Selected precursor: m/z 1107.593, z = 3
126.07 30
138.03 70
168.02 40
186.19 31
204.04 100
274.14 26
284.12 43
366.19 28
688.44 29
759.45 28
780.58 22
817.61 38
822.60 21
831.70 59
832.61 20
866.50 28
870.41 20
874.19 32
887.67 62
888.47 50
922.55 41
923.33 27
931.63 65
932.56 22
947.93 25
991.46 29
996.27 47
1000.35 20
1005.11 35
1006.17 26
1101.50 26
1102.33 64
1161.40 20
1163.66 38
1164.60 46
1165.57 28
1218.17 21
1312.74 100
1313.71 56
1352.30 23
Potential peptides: {"EC(cam)SKLPLRITYYHLSFPTNIQAPAVVFR": "high"}
Intensity explained: 38%
Backbone bonds with an ion: 8 of 27
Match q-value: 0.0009
Organism: Homo sapiens
Assignments: 1312.74 y12+, 931.63 b15++, 887.67 y8+, 831.70 b13++, 1313.71 y12+ M+1, 996.27 b16-H2O++, 922.55 b15-H2O++, 1005.11 b16++, 688.44 y6+, 759.45 y7+, 1352.30 y23++, 1161.40 b19++, 870.41 y8-NH3+

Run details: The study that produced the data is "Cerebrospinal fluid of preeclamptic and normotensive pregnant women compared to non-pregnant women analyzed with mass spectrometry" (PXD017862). Origin (species): Homo sapiens. Sample details: material: cerebrospinal fluid; clinical group: non-pregnant. The proteins underwent trypsin digestion. Instrument and fragmentation method: Orbitrap Fusion Lumos, HCD. Expect fragment mass errors of up to 0.5 m/z.